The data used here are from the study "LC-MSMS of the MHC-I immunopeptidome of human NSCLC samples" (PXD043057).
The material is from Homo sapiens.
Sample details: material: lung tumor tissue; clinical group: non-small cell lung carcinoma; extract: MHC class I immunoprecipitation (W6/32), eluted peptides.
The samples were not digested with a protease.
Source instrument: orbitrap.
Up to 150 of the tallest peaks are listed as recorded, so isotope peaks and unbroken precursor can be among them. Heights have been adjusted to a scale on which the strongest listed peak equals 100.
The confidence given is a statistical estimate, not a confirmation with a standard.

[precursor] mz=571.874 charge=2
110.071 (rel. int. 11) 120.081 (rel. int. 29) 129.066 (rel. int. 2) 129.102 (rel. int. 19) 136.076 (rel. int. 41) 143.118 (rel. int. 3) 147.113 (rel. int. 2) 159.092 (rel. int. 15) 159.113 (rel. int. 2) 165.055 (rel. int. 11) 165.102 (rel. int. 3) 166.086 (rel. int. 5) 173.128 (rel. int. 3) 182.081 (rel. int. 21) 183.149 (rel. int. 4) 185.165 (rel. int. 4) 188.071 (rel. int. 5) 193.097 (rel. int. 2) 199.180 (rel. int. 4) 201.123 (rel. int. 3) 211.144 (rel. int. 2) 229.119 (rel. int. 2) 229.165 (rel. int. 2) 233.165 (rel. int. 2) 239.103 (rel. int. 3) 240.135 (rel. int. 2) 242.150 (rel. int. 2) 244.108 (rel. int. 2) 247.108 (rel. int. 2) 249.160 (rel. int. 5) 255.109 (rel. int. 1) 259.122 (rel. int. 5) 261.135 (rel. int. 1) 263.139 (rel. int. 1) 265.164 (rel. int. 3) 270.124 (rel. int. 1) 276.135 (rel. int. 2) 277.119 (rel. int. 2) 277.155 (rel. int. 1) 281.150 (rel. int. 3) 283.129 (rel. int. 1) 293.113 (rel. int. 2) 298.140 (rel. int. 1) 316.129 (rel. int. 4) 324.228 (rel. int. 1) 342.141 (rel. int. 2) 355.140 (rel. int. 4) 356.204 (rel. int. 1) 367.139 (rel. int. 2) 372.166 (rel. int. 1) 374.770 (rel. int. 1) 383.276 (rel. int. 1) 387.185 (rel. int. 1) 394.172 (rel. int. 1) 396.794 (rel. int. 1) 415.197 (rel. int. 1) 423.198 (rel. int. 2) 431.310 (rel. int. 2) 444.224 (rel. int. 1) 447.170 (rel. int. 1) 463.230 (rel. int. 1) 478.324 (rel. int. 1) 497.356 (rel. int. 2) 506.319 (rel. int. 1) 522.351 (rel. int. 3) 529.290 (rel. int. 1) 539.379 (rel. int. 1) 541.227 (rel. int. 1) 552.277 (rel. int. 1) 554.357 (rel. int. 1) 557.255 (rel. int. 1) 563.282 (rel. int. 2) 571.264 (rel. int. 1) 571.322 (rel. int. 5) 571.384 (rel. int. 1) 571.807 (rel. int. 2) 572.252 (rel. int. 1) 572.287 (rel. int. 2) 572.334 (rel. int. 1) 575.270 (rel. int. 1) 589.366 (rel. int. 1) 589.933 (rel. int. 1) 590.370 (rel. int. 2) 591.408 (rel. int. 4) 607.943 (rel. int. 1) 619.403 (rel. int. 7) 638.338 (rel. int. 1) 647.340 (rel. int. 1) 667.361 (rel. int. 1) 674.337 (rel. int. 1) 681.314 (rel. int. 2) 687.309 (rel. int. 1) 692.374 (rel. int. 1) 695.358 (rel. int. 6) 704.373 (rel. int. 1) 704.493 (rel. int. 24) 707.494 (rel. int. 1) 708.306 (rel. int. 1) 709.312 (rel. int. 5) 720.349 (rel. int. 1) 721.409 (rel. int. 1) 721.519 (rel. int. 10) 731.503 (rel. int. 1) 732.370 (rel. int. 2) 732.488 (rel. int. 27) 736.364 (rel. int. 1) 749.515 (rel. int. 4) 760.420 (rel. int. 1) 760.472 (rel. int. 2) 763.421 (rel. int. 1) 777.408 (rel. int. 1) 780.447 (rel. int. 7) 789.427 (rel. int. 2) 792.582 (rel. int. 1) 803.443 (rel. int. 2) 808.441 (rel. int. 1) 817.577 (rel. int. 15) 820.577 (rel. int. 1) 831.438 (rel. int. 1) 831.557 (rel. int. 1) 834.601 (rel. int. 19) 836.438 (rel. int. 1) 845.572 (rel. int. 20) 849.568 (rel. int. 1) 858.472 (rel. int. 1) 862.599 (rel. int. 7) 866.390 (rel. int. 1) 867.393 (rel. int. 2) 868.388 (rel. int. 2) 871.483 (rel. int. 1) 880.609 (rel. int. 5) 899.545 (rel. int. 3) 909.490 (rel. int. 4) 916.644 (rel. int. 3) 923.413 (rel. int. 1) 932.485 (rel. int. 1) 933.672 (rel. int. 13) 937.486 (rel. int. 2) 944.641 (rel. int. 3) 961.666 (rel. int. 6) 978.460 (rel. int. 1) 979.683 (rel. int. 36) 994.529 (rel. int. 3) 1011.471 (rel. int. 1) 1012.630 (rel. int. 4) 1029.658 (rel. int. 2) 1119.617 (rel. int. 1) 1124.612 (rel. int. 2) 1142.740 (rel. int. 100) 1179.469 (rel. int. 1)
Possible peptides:
#1 ILRRPIIVY | 99%
Molecular formula: C55H95N15O11
Cleavages seen: 6 of 8
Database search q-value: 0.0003
Protein: Ubiquitin thioesterase ZRANB1 (ZRANB1, Q9UGI0)
Protein positions: 532-540
Species: Homo sapiens
Order not fixed by the main ion series: L2-R3, P5-I6
Fragment matches:
- 1142.74: prec+
- 136.08: imm Y
- 732.49: b6-NH3+
- 182.08: y1+
- 845.57: b7-NH3+
- 834.60: a7+
- 933.67: a8+
- 721.52: a6+
- 619.40: b5-NH3+
- 862.60: b7+
- 961.67: b8+
- 749.52: b6+
- 1012.63: y8-NH3+
- 199.18: a2+
- 281.15: y2+
- 944.64: b8-NH3+
- 522.35: b4-NH3+
- 899.55: y7-NH3+
- 1029.66: y8+
- 760.47: y6+
- 263.14: y2-H2O+
- 539.38: b4+
- 383.28: b3+
- 324.23: internal PII
- 731.50: b6-H2O+